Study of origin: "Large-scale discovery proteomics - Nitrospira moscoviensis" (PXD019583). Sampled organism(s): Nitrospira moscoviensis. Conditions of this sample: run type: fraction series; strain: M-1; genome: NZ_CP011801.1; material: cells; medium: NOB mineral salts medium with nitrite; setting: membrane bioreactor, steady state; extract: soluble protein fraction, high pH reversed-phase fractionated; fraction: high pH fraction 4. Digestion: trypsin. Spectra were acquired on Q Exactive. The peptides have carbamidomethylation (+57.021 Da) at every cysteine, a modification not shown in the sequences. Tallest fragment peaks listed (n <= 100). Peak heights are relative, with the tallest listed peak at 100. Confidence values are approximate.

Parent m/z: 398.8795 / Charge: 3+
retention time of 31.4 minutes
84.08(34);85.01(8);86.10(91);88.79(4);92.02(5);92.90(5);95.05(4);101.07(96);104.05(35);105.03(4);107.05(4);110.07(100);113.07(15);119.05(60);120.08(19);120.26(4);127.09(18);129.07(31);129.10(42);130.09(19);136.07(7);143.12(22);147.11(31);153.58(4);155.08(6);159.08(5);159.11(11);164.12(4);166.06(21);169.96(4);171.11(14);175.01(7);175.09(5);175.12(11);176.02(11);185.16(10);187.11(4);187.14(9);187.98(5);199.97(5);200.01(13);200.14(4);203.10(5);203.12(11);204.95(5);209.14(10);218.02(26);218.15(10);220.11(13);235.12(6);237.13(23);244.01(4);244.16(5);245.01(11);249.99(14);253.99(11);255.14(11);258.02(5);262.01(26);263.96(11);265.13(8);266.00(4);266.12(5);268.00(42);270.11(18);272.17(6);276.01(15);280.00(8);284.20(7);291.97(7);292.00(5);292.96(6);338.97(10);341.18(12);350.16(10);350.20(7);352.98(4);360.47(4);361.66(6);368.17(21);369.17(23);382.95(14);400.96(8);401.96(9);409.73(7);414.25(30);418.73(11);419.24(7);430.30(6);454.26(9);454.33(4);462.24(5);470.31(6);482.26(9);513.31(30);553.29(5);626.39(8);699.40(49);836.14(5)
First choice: GAMVHPGDVLAK (99%)
Modifications: none; Bond coverage: 6 of 11; Species: Nitrospira moscoviensis; Measured neutral mass: 1193.617 Da; Residues the ladder does not order: G1-A2, M3-V4, P6-D8, V9-L10
Matched peaks: [(110.07, "Imm-H"), (101.07, "a2"), (86.10, "Imm-L/I"), (699.40, "y7"), (129.10, "y1-H2O"), (104.05, "Imm-M"), (84.08, "Imm-K-NH3"), (147.11, "y1"), (129.07, "b2"), (369.17, "PGDV internal"), (368.17, "MVH internal"), (130.09, "y1-NH3"), (270.11, "PGD internal"), (418.73, "y8²⁺"), (218.15, "y2"), (482.26, "PGDVL internal"), (350.20, "y7²⁺"), (409.73, "y8-H2O²⁺"), (284.20, "VLA internal"), (430.30, "y4"), (553.29, "PGDVLA internal"), (200.14, "y2-H2O")]